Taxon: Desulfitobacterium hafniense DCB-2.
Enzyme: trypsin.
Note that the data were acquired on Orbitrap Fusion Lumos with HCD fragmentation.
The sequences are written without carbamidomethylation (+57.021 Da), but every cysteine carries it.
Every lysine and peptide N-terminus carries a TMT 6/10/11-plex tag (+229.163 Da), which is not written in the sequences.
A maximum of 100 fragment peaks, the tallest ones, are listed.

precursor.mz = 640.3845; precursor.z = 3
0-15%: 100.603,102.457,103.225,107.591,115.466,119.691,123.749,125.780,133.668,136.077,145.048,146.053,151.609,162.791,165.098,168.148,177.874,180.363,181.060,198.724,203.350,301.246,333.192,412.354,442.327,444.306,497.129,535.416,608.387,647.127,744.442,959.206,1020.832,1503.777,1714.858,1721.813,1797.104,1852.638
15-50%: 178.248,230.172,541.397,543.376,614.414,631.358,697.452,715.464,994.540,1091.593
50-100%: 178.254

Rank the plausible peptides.
TLVATLPSYLNALTGR
ID confidence: very strong

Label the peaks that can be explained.
- imm. Y, 136.077
- tag ion, 230.172
- y3+, 333.192
- b2+, 444.306
- b3+, 543.376
- b4+, 614.414
- y6+, 631.358
- b5-H2O+, 697.452
- b5+, 715.464
- y7+, 744.442
- y9+, 994.540
- y10+, 1091.593

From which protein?
Protein translocase subunit SecA (secA, Q24MT3), residues 106 to 121.

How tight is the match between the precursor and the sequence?
The expected m/z is 640.3770, making the error +11.8 ppm.

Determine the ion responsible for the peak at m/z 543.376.
The peak at m/z 543.376 is b3+: the first 3 residues (TLV), charge 1+.